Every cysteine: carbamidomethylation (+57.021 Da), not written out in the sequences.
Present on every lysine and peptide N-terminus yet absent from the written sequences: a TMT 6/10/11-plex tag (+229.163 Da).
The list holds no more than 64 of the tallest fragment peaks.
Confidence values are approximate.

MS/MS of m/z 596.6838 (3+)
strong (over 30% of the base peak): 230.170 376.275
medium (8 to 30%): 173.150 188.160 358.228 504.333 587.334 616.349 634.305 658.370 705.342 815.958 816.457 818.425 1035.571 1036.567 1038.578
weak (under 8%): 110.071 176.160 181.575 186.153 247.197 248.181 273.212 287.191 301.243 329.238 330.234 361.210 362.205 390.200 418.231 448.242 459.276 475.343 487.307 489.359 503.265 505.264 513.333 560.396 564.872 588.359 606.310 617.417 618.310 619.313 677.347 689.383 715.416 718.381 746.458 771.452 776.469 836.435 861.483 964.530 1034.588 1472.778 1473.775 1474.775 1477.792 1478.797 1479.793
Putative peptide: QTQALRDELQK (confident)
Mods: only the fixed ones
Formula: C71[13C]8H136N20[15N]2O24
Calculated mass: 1787.0307 Da
Error: -0.6 ppm
Bond coverage: 10 of 10
Source protein: Microtubule-actin cross-linking factor 1, isoforms 1/2/3/4 (Macf1, Q9QXZ0)
Protein positions: 3838-3848
Taxon: Mus musculus
Marked peaks: whole tag 230.17, y1 376.28, b4 658.37, b3 587.33, b1 358.23, y2 504.33, b2 459.28, y3 617.42, y4 746.46, a1 330.23, b5 771.45, y2-NH3 487.31, y5 861.48
Another precursor seems to contribute: GMSEALK, 2+, precursor 597.35. Ions: b2 418.23, y2 489.36, b3 505.26, y3 560.40, b4 634.31, b5 705.34, y5 776.47, b6 818.43

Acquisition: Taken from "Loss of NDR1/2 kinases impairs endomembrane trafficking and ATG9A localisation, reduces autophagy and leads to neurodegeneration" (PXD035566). Sample: Mus musculus. Conditions of this sample: strain: C57BL/6J background; material: hippocampus; time: postnatal day 20; extract: total proteome (phospho-enrichment flow-through), high-pH reversed-phase fraction; tmt mix: 5 control and 5 Ndr1/2 double knockout hippocampi; fraction: high-pH fraction 4. Digestion protease: trypsin. Measured on Orbitrap Eclipse (HCD).